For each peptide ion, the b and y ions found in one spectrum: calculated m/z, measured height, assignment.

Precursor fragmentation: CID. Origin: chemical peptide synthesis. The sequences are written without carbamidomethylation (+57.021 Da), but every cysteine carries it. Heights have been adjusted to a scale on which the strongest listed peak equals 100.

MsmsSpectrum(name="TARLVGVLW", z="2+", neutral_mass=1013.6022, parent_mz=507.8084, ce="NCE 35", mz_values=np.array([205.097, 318.181, 329.193, 349.221, 405.763, 417.250, 442.277, 474.271, 541.346, 573.340, 598.367, 686.424, 697.436, 810.520, 842.525]), intensity_values=np.array([46, 67, 3, 2, 13, 2, 4, 13, 19, 2, 3, 1, 73, 100, 3]), ion=["y1", "y2", "b3", "b7^2+", "b8^2+", "y3", "b4", "y4", "b5", "y5", "b6", "y6", "b7", "b8", "y7"])

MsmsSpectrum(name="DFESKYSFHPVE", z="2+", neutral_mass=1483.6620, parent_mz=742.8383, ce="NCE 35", mz_values=np.array([247.129, 263.103, 344.182, 358.174, 385.671, 392.145, 429.187, 439.706, 479.177, 481.241, 502.722, 503.753, 547.269, 571.251, 607.272, 611.791, 619.777, 628.309, 669.312, 685.325, 715.341, 770.336, 857.368, 878.404, 1004.436, 1006.499, 1093.531, 1141.495, 1222.574, 1337.616]), intensity_values=np.array([2, 9, 44, 1, 2, 8, 4, 3, 14, 12, 6, 5, 12, 29, 9, 40, 19, 18, 67, 99, 53, 11, 9, 55, 15, 14, 23, 100, 9, 4]), ion=["y2", "b2", "y3", "y6^2+", "b6^2+", "b3", "b7^2+", "y7^2+", "b4", "y4", "b8^2+", "y8^2+", "y9^2+", "b9^2+", "b5", "y10^2+", "b10^2+", "y5", "b11^2+", "y11^2+", "y6", "b6", "b7", "y7", "b8", "y8", "y9", "b9", "y10", "b11"])

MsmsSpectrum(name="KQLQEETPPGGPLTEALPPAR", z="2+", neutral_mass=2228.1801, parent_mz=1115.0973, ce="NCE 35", mz_values=np.array([370.245, 440.262, 553.346, 583.296, 624.383, 627.346, 686.883, 753.425, 756.389, 838.928, 854.473, 857.436, 954.489, 1051.050, 1051.542, 1064.610, 1121.631, 1165.585, 1178.653, 1275.706, 1372.758, 1375.722, 1473.806, 1476.769, 1602.849, 1605.812, 1676.849, 1731.891, 1789.933, 1859.950, 1973.034]), intensity_values=np.array([1, 27, 3, 1, 6, 3, 6, 3, 6, 12, 3, 31, 3, 1, 3, 7, 4, 3, 10, 12, 100, 4, 17, 2, 7, 3, 2, 4, 20, 2, 2]), ion=["b3", "y4", "y5", "b11^2+", "y6", "b5", "y14^2+", "y7", "b6", "b16^2+", "y8", "b7", "b8", "y20^2+", "b9", "y10", "y11", "b11", "y12", "y13", "y14", "b13", "y15", "b14", "y16", "b15", "b16", "y17", "b17", "y18", "y19"])

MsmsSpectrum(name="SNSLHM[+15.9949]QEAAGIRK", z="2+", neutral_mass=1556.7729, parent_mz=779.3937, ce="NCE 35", mz_values=np.array([289.114, 303.214, 416.298, 473.319, 510.269, 539.257, 544.357, 571.748, 578.798, 615.394, 635.340, 678.856, 686.293, 706.341, 735.878, 744.436, 814.351, 872.495, 943.394, 1014.431, 1019.530, 1085.468, 1142.490, 1156.589, 1255.574, 1269.673, 1356.705, 1411.675]), intensity_values=np.array([7, 26, 11, 30, 11, 44, 19, 7, 100, 78, 19, 70, 26, 100, 22, 56, 4, 59, 37, 19, 48, 26, 4, 41, 22, 4, 4, 7]), ion=["b3", "y2", "y3", "y4", "y9^2+", "b5", "y5", "b11^2+", "y10^2+", "y6", "y11^2+", "y12^2+", "b6", "b13^2+", "y13^2+", "y7", "b7", "y8", "b8", "b9", "y9", "b10", "b11", "y10", "b12", "y11", "y12", "b13"])

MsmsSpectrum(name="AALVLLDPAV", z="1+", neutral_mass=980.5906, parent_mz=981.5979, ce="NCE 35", mz_values=np.array([286.176, 355.234, 468.318, 514.287, 581.402, 627.371, 696.429, 726.440, 793.482, 839.524, 864.519, 910.561]), intensity_values=np.array([2, 8, 22, 4, 36, 8, 100, 3, 6, 2, 27, 4]), ion=["y3", "b4", "b5", "y5", "b6", "y6", "b7", "y7", "b8", "y8", "b9", "y9"])